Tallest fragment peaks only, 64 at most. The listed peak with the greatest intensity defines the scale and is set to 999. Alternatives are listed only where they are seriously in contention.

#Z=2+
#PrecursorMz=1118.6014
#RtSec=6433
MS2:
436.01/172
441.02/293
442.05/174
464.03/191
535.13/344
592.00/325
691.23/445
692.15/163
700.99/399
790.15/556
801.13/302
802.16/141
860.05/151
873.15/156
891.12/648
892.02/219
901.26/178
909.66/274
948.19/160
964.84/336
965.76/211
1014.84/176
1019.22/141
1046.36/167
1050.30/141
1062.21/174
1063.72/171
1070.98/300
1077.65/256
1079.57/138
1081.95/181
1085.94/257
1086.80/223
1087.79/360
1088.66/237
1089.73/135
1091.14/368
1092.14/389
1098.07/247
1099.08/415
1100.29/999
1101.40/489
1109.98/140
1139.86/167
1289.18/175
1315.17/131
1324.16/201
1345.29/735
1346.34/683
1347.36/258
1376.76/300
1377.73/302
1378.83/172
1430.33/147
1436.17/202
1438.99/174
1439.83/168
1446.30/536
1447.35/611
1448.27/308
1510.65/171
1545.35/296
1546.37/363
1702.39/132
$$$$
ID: [-17.0265]-QPVGVVGAVTPWNFPLAMITR [very likely]
Modifications: cyclisation to pyroglutamate on the N-terminus | Theoretical neutral mass: 2235.1874 Da | Error: +0.4 ppm | Bond coverage: 8 of 20 | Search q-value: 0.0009 | Measured neutral mass: 2235.188 Da | Order taken from the database: Q1-V3, G4-V5, V6-A8, P11-W12, P15-R21
Peak annotations: 436.01 a5, 464.03 b5, 592.00 a7, 691.23 b8, 692.15 b8 M+1, 790.15 b9, 801.13 y7, 802.16 y7 M+1, 873.15 b10-H2O, 891.12 b10, 892.02 b10 M+1, 948.19 y8, 964.84 y18++, 1062.21 y9, 1345.29 y11, 1346.34 y11 M+1, 1446.30 y12, 1545.35 y13

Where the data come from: Digestion protease: trypsin. The fragmentation method was CID. Expect fragment mass errors of up to 0.5 m/z.